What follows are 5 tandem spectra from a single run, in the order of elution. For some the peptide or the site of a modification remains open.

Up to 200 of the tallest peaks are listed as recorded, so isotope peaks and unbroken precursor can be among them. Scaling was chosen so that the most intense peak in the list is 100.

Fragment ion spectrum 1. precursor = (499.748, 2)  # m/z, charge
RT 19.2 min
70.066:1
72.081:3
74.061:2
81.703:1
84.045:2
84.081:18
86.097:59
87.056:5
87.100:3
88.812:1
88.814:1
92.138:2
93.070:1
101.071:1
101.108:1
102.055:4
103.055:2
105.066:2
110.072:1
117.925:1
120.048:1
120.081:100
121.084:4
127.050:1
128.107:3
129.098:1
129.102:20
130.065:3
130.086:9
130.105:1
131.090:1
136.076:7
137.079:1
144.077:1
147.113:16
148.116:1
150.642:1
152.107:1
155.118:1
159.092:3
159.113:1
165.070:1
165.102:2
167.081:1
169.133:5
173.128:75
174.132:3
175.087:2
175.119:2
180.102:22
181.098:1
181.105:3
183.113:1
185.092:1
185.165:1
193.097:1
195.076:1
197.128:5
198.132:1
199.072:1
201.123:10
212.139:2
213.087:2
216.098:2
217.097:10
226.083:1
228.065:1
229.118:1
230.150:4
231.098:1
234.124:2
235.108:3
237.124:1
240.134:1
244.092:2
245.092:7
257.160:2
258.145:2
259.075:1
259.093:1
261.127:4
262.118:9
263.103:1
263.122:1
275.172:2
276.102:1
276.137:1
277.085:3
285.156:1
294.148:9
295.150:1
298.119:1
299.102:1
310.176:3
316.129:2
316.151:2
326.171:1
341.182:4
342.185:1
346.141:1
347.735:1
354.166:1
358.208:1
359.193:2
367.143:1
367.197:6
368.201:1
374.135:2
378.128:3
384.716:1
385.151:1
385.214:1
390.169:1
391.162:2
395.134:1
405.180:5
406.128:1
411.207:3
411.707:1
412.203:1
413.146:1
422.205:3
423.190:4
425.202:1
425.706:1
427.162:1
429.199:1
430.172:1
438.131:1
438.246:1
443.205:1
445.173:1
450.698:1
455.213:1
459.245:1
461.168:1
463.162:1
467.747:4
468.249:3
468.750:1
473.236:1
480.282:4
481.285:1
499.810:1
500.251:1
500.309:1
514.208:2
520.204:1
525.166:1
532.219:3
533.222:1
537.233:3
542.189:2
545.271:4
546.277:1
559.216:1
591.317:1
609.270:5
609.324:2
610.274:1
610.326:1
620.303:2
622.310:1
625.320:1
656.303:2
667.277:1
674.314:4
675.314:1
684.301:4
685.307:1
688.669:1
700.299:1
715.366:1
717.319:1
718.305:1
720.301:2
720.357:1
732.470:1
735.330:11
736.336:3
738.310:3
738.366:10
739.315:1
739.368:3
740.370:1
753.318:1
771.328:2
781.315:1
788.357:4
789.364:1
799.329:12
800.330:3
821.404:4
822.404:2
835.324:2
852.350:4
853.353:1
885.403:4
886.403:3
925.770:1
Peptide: not identified

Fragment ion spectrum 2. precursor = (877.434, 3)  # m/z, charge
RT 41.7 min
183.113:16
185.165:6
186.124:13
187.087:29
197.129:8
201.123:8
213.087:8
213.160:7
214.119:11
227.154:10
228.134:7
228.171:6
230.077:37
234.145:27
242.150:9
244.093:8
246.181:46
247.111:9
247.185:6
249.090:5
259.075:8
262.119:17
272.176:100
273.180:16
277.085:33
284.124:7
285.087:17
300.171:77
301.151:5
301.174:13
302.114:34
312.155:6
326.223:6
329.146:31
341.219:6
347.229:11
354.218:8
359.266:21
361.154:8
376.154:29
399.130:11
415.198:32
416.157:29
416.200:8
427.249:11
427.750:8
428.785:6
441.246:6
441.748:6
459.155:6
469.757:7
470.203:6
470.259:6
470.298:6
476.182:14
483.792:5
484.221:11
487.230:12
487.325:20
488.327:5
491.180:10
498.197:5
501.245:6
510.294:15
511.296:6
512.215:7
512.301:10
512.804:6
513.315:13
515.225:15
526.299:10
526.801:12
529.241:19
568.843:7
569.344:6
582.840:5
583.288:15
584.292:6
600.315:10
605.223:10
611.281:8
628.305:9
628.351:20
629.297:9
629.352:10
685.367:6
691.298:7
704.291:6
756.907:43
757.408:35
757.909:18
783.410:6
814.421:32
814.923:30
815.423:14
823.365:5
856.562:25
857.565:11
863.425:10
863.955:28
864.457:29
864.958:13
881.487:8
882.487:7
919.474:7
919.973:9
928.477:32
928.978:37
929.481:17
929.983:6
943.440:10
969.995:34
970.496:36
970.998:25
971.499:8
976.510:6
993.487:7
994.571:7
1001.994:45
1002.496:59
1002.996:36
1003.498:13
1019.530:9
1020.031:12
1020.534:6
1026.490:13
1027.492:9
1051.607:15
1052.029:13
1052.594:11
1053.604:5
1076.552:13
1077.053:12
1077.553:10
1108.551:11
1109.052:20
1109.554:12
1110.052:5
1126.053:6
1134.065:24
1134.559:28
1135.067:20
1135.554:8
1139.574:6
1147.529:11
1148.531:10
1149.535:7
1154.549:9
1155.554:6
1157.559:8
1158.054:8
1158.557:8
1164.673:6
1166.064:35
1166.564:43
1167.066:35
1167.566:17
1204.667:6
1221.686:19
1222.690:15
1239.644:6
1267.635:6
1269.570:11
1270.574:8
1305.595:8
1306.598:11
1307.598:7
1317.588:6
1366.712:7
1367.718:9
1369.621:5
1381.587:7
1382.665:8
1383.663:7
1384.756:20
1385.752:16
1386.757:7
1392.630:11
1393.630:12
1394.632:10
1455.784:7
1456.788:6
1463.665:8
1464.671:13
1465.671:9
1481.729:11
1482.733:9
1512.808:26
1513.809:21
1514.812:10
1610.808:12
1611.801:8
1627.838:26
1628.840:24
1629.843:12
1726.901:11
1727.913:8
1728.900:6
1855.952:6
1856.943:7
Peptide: IWDNVMEVDGAYSYDK[Carbamidomethyl]TVQIVK
Match confidence: doubtful, 25%
Fragment matches:
| m/z | ion |
|---|---|
| 272.176 | a2+ |
| 300.171 | b2+ |
| 1002.496 | y17++ M+1 |
| 246.181 | y2+ |
| 1001.994 | y17++ |
| 1166.564 | y20++ M+1 |
| 1002.996 | y17++ M+2 |
| 1167.066 | y20++ M+2 |
| 1166.064 | y20++ |
| 415.198 | b3+ |
| 329.146 | internal DNV |
| 416.157 | internal WDN |
| 359.266 | y3+ |
| 1109.052 | y19++ M+1 |
| 487.325 | y4+ |
| 529.241 | b4+ |
| 1167.566 | y20++ M+3 |
| 273.180 | a2+ M+1 |
| 515.225 | internal WDNV |
| 1003.498 | y17++ M+3 |
| 301.174 | b2+ M+1 |
| 1109.554 | y19++ M+2 |
| 1108.551 | y19++ |
| 600.315 | a5+ |
| 628.305 | b5+ |
| 1157.559 | y20-NH3++ |
| 416.200 | b3+ M+1 |
| 1158.054 | y20-NH3++ M+1 |
| 1158.557 | y20-NH3++ M+2 |
| 244.093 | internal DGA |
| 611.281 | b5-NH3+ |
| 512.215 | b4-NH3+ |
| 993.487 | y17-NH3++ |
| 341.219 | internal VQI |
| 228.171 | y2-H2O+ |
| 470.298 | y4-NH3+ |
| 501.245 | a4+ |
| 247.185 | y2+ M+1 |
| 1110.052 | y19++ M+3 |
| 488.327 | y4+ M+1 |

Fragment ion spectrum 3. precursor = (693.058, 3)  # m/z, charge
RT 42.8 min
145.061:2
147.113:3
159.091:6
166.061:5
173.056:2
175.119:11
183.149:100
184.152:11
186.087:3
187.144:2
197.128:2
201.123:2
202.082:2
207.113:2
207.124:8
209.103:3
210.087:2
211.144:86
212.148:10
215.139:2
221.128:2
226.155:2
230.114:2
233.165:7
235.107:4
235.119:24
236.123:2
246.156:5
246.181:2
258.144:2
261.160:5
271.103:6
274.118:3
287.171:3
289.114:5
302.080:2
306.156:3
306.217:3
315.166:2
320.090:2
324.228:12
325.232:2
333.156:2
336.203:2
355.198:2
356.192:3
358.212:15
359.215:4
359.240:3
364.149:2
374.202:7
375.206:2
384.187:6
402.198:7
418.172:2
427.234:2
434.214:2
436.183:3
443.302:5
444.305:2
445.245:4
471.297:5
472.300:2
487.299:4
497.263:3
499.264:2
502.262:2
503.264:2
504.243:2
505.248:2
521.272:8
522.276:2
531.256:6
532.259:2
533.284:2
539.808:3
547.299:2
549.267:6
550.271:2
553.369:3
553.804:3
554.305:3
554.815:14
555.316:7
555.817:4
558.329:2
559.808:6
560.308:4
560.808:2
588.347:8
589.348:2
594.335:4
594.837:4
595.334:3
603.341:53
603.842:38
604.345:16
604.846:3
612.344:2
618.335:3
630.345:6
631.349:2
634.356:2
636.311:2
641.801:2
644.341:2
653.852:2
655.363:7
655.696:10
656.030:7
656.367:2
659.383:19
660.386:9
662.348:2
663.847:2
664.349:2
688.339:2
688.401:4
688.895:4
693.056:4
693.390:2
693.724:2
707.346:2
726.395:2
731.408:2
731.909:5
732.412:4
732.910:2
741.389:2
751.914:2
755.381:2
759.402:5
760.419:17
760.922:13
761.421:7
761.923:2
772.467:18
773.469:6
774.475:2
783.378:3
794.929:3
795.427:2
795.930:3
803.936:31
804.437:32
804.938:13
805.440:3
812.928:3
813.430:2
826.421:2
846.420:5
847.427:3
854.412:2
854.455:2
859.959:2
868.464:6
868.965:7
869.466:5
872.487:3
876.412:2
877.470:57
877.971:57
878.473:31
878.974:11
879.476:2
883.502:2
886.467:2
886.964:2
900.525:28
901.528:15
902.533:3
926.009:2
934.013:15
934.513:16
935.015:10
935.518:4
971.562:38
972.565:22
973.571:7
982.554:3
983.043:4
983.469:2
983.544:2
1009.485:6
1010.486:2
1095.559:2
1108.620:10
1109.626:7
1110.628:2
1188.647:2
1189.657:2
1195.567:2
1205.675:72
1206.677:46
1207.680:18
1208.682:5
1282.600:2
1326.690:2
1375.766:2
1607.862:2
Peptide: LPIFSGSGLPHAQLTAQIAR
Match confidence: leaning, 75%
Fragment matches:
| m/z | ion |
|---|---|
| 183.149 | a2+ |
| 211.144 | b2+ |
| 1205.675 | y11+ |
| 877.971 | y17++ M+1 |
| 877.470 | y17++ |
| 603.341 | y11++ |
| 1206.677 | y11+ M+1 |
| 603.842 | y11++ M+1 |
| 971.562 | y9+ |
| 804.437 | y16++ M+1 |
| 803.936 | y16++ |
| 878.473 | y17++ M+2 |
| 900.525 | y8+ |
| 235.119 | internal PH |
| 972.565 | y9+ M+1 |
| 659.383 | y6+ |
| 1207.680 | y11+ M+2 |
| 772.467 | y7+ |
| 760.419 | b15++ |
| 934.513 | y18++ M+1 |
| 604.345 | y11++ M+2 |
| 934.013 | y18++ |
| 901.528 | y8+ M+1 |
| 358.212 | internal PIF |
| 554.815 | y10++ |
| 760.922 | b15++ M+1 |
| 804.938 | y16++ M+2 |
| 324.228 | b3+ |
| 175.119 | y1+ |
| 184.152 | a2+ M+1 |
| 878.974 | y17++ M+3 |
| 935.015 | y18++ M+2 |
| 655.696 | y19+++ M+1 |
| 1108.620 | y10+ |
| 212.148 | b2+ M+1 |
| 660.386 | y6+ M+1 |
| 207.124 | internal PH-CO |
| 233.165 | internal IF-CO |
| 655.363 | y19+++ |
| 868.965 | y17-NH3++ |
| 555.316 | y10++ M+1 |
| 973.571 | y9+ M+2 |
| 1109.626 | y10+ M+1 |
| 656.030 | y19+++ M+2 |
| 761.421 | b15++ M+2 |
| 773.469 | y7+ M+1 |
| 868.464 | y17-H2O++ |
| 246.156 | y2+ |
| 731.909 | y14++ |
| 759.402 | b8+ |
| 471.297 | b4+ |
| 1208.682 | y11+ M+3 |
| 289.114 | internal SGSG |
| 443.302 | a4+ |
| 261.160 | internal IF |
| 869.466 | y17-NH3++ M+1 |
| 732.412 | y14++ M+1 |
| 935.518 | y18++ M+3 |
| 487.299 | y4+ |
| 445.245 | internal PIFS |
| 594.837 | y11-H2O++ M+1 |
| 594.335 | y11-H2O++ |
| 235.107 | internal FS |
| 693.056 | p+++ |
| 359.215 | internal PIF M+1 |
| 555.817 | y10++ M+2 |
| 902.533 | y8+ M+2 |
| 805.440 | y16++ M+3 |
| 795.930 | b16++ |
| 359.240 | y3+ |
| 306.156 | internal PHA |
| 306.217 | b3-H2O+ |
| 553.804 | b11++ |
| 872.487 | b9+ |
| 604.846 | y11++ M+3 |
| 209.103 | internal HA |
| 595.334 | y11-H2O++ M+2 |
| 794.929 | y16-H2O++ |
| 554.305 | b11++ M+1 |
| 434.214 | internal PHAQ |
| 325.232 | b3+ M+1 |
| 656.367 | y19+++ M+3 |
| 236.123 | internal PH M+1 |
| 258.144 | internal SGL |
| 355.198 | internal SGLP |
| 883.502 | y8-NH3+ |
| 558.329 | b5+ |
| 732.910 | y14++ M+2 |
| 761.923 | b15++ M+3 |
| 315.166 | internal GSGL |
| 1188.647 | y11-NH3+ |
| 547.299 | internal PHAQL |
| 215.139 | internal LT |
| 693.724 | p+++ M+2 |
| 644.341 | b13-H2O++ |
| 444.305 | a4+ M+1 |
| 187.144 | internal LT-CO |
| 741.389 | b8-H2O+ |
| 693.390 | p+++ M+1 |
| 472.300 | b4+ M+1 |
| 774.475 | y7+ M+2 |
| 731.408 | a8+ |
| 795.427 | y16-H2O++ M+1 |
| 859.959 | b17++ |
| 207.113 | internal FS-CO |
| 502.262 | internal PIFSG |
| 145.061 | internal SG |
| 197.128 | internal LT-H2O |
| 1189.657 | y11-NH3+ M+1 |
| 202.082 | internal GSG |
| 1110.628 | y10+ M+2 |

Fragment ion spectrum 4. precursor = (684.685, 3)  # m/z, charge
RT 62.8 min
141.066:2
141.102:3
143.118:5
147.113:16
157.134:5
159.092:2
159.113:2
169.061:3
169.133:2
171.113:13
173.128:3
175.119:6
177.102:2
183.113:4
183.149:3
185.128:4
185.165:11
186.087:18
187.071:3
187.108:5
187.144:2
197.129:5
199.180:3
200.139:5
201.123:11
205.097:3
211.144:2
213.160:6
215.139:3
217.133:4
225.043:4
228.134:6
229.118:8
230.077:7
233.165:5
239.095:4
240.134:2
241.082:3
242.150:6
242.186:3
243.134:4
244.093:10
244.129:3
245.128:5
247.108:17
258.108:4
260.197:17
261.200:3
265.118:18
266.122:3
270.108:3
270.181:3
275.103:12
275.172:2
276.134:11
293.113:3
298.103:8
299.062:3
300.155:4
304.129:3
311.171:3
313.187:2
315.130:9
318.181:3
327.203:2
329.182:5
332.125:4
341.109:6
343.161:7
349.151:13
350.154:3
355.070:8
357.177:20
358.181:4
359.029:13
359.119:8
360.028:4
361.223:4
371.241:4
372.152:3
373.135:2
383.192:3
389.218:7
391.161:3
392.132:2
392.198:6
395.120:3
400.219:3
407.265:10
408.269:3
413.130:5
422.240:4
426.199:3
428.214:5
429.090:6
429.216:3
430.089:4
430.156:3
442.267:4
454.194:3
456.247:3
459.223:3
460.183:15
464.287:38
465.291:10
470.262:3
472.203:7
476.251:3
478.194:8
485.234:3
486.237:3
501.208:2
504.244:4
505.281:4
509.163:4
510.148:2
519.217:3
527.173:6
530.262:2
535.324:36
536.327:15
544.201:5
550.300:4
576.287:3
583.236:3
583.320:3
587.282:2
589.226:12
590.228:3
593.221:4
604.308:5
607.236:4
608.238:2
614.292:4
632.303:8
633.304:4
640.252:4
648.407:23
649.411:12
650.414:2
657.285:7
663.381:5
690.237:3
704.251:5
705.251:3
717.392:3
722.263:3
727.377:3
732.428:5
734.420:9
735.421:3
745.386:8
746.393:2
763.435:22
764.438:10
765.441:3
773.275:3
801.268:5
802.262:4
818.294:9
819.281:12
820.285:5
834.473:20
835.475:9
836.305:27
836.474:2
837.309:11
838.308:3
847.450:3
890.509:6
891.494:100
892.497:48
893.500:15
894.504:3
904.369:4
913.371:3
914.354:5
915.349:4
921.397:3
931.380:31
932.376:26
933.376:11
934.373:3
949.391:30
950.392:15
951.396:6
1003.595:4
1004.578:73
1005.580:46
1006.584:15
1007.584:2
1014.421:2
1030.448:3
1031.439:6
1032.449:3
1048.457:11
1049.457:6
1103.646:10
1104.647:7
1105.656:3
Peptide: EYGQEDNLVLGAN[Deamidated]IAGFLK
Match confidence: confident, 99%
Bond coverage: 16 of 18
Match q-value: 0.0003
Order taken from the database: E1-Y2, G3-Q4
Fragment matches:
| m/z | ion |
|---|---|
| 891.494 | y9+ |
| 1004.578 | y10+ |
| 892.497 | y9+ M+1 |
| 1005.580 | y10+ M+1 |
| 464.287 | y4+ |
| 535.324 | y5+ |
| 931.380 | b8-H2O+ |
| 949.391 | b8+ |
| 836.305 | b7+ |
| 932.376 | b8-H2O+ M+1 |
| 648.407 | y6+ |
| 763.435 | y7+ |
| 834.473 | y8+ |
| 357.177 | internal LGAN[Deamidated] |
| 265.118 | a2+ |
| 186.087 | internal GQ |
| 260.197 | y2+ |
| 147.113 | y1+ |
| 893.500 | y9+ M+2 |
| 950.392 | b8+ M+1 |
| 460.183 | b4-H2O+ |
| 536.327 | y5+ M+1 |
| 1006.584 | y10+ M+2 |
| 349.151 | internal YGQ |
| 171.113 | internal LG |
| 589.226 | b5-H2O+ |
| 275.103 | b2-H2O+ |
| 649.411 | y6+ M+1 |
| 819.281 | b7-NH3+ |
| 201.123 | internal N[Deamidated]I-CO |
| 1048.457 | b9+ |
| 933.376 | b8-H2O+ M+2 |
| 185.165 | internal LV-CO |
| 837.309 | b7+ M+1 |
| 276.134 | internal AGF |
| 244.093 | internal GAN[Deamidated] |
| 465.291 | y4+ M+1 |
| 764.438 | y7+ M+1 |
| 1103.646 | y11+ |
| 407.265 | y3+ |
| 818.294 | b7-H2O+ |
| 835.475 | y8+ M+1 |
| 315.130 | internal GQE |
| 229.118 | internal N[Deamidated]I |
| 359.119 | internal EDN |
| 478.194 | b4+ |
| 343.161 | internal DNL |
| 230.077 | internal DN |
| 1104.647 | y11+ M+1 |
| 389.218 | internal IAGF |
| 472.203 | internal EDNL |
| 213.160 | internal LV |
| 1031.439 | b9-NH3+ |
| 242.150 | internal LGA |
| 1049.457 | b9+ M+1 |
| 951.396 | b8+ M+2 |
| 341.109 | internal EDN-H2O |
| 228.134 | internal NL |
| 704.251 | b6-H2O+ |
| 820.285 | b7-NH3+ M+1 |
| 157.134 | internal IA-CO |
| 143.118 | internal LG-CO |
| 200.139 | internal NL-CO |
| 607.236 | b5+ |
| 258.108 | internal QE |
| 185.128 | internal IA |
| 300.155 | internal AN[Deamidated]I |
| 358.181 | internal LGAN[Deamidated] M+1 |
| 332.125 | b3-H2O+ |
| 1105.656 | y11+ M+2 |
| 894.504 | y9+ M+3 |
| 430.156 | internal GQED |
| 1032.449 | b9-NH3+ M+1 |
| 266.122 | a2+ M+1 |
| 293.113 | b2+ |
| 722.263 | b6+ |
| 934.373 | b8-H2O+ M+3 |
| 590.228 | b5-H2O+ M+1 |
| 205.097 | internal GF |
| 408.269 | y3+ M+1 |
| 318.181 | internal GFL |
| 350.154 | internal YGQ M+1 |
| 765.441 | y7+ M+2 |
| 921.397 | a8+ |
| 187.071 | internal AN[Deamidated] |
| 1030.448 | b9-H2O+ |
| 705.251 | b6-H2O+ M+1 |
| 242.186 | y2-H2O+ |
| 838.308 | b7+ M+2 |
| 261.200 | y2+ M+1 |
| 270.181 | internal VLG |
| 608.238 | b5+ M+1 |
| 327.203 | internal NLV |
| 650.414 | y6+ M+2 |
| 1007.584 | y10+ M+3 |
| 373.135 | internal QED |
| 836.474 | y8+ M+2 |
| 177.102 | internal GF-CO |

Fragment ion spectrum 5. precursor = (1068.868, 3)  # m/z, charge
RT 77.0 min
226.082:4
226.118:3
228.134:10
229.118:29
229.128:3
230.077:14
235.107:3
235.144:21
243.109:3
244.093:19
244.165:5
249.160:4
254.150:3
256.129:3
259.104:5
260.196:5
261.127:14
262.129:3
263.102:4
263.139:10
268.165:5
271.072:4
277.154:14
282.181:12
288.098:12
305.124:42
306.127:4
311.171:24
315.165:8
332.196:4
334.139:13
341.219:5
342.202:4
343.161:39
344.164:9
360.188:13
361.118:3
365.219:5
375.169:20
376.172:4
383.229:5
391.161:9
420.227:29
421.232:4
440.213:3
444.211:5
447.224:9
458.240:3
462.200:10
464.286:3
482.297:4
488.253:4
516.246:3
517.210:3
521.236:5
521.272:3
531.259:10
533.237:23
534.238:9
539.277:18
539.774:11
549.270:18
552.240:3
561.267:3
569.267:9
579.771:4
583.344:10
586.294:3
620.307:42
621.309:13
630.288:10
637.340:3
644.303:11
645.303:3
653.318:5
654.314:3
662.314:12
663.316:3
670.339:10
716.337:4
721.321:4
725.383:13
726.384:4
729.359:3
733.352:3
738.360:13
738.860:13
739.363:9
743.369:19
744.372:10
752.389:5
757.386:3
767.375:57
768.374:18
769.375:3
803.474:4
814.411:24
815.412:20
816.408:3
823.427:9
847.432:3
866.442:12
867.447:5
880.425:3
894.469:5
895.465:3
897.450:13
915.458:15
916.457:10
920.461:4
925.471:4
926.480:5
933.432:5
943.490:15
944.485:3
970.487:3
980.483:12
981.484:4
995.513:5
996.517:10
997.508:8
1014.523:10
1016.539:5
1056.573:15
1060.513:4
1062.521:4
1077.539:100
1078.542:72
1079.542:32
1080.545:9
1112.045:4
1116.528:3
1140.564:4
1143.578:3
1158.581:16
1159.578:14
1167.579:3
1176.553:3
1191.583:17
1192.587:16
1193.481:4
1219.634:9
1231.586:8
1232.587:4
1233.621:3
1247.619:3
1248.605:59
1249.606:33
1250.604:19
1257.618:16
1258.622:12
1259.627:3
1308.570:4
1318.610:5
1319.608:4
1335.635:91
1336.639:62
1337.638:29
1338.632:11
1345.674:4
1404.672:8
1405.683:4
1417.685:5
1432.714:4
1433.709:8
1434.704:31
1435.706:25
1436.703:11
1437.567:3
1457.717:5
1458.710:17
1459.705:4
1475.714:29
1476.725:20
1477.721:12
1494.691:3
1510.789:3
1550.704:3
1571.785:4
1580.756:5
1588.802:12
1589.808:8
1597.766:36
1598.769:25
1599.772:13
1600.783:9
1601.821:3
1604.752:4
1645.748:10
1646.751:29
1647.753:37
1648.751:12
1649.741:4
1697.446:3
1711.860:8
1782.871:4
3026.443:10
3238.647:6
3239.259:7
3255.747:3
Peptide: DNLLDVVGGQ[Deamidated]EYVAQVASSVYTAANVGTYAK selected as M+1
Match confidence: tentative, 40%
Lower-ranked matches: DNLLDVVGGQEYVAQVASSVYTAANVGTYAK selected as M+2 (doubtful, 35%); DNLLDVVGGQEYVAQ[Deamidated]VASSVYTAANVGTYAK selected as M+1 (doubtful, 15%)
Fragment matches for the leading candidate:
| m/z | ion |
|---|---|
| 343.161 | b3+ |
| 743.369 | y15-NH3++ |
| 539.277 | y5+ |
| 1158.581 | y11+ |
| 1159.578 | y11+ M+1 |
| 230.077 | b2+ |
| 670.339 | b6+ |
| 996.517 | y10+ M+1 |
| 823.427 | y8+ |
| 344.164 | b3+ M+1 |
| 1711.860 | y17-H2O+ |
| 315.165 | a3+ |
| 752.389 | y7+ |
| 995.513 | y10+ |
| 894.469 | y9+ |
| 653.318 | b6-NH3+ |
| 1062.521 | p-H2O+++ |
| 1140.564 | y11-H2O+ |
| 895.465 | y9+ M+1 |
| 1601.821 | y16+ |
| 521.272 | y5-H2O+ |

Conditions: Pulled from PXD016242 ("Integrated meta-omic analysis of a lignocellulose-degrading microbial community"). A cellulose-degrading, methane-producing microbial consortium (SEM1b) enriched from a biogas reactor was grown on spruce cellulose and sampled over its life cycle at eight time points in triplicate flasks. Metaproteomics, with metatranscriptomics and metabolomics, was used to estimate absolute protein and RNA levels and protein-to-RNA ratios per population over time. Digestion enzyme: trypsin. Recorded with HCD fragmentation (instrument: Q Exactive).